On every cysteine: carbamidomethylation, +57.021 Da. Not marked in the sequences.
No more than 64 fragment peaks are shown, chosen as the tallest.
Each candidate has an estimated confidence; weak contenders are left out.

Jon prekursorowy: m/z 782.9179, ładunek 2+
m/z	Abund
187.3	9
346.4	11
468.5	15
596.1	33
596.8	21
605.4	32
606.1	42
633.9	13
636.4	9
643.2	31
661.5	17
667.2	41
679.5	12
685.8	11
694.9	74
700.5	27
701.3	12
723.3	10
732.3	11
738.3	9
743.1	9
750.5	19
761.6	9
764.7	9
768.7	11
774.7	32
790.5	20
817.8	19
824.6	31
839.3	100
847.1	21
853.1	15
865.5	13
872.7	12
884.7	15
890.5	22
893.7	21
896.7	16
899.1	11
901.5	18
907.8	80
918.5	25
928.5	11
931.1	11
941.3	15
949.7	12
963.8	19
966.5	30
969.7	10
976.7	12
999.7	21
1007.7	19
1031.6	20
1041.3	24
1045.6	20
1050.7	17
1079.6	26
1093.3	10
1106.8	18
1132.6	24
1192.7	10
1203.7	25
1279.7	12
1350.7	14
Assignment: TIASLLTDAPNPHSK
Estimated probability: 0.99
Modifications: none
Elemental formula: C68H113N19O23
Mass error: -2.8 ppm
Intensity explained: 17%
Cleavages seen: 8 of 14
Protein match: Synaptopodin 2-like protein (SYNPO2L, A0A6J0TH30)
Organism: Pogona vitticeps
Observed mass: 1563.821 Da
Stretches of unproven order: T1-I2, P10-K15
Assignments: 187.3 [a2] | 468.5 [y4 or b5-H2O] | 596.8 [y11++] | 661.5 [y6-H2O] | 679.5 [y6] | 700.5 [b7] | 701.3 [b7 M+1] | 750.5 [y7] | 865.5 [y8] | 966.5 [y9] | 1079.6 [y10] | 1192.7 [y11] | 1279.7 [y12] | 1350.7 [y13]

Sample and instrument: Source species: Pogona vitticeps. The protein sample was treated with trypsin for digestion. Instrument for these spectra: Orbitrap Fusion Lumos. Low-resolution MS/MS; allow 0.5 m/z on fragment masses.